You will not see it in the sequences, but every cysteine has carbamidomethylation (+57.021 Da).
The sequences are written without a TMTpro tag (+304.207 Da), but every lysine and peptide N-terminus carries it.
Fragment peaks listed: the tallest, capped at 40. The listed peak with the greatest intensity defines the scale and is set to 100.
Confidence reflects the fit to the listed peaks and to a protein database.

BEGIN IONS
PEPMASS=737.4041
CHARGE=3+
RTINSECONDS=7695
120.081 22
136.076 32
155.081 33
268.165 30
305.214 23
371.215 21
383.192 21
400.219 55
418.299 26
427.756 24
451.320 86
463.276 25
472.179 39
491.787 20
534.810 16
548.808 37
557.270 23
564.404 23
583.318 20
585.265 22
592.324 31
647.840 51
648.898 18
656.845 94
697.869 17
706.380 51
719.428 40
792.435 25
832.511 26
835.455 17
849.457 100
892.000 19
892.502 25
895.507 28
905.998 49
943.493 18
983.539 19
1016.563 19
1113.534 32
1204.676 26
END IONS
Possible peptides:
- VDSILLTHIGDDNLPGIN [90%]
Chemical formula: C91[13C]7H161N23[15N]2O32
Monoisotopic mass: 2209.1915 Da
Mass error: -0.5 ppm
Protein match: Microtubule-associated protein 1B (MAP1B, P46821)
Location: 304-321
Specificity: one end was not made by the enzyme
Fragment assignments: {"268.165": "int(LPG)", "305.214": "whole tag", "383.192": "y4-NH3", "400.219": "y4", "648.898": "b9²⁺", "719.428": "b4", "792.435": "b12²⁺", "832.511": "b5", "849.457": "b13²⁺", "905.998": "b14²⁺"}

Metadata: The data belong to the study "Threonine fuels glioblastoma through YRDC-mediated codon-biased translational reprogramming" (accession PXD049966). Origin (species): Homo sapiens. Cell pellets lysed in NP-40 buffer with protease and phosphatase inhibitors; 50 µg protein trypsin-digested, TMTpro labelled, fractionated, and analysed on an Orbitrap Fusion Lumos with MS2 acquisition. Recorded for this sample: strain: GSC456; material: glioblastoma stem cells; health: glioblastoma; fraction: 04. The digesting enzyme was trypsin. Fragmentation by HCD; spectra measured on Orbitrap Fusion Lumos.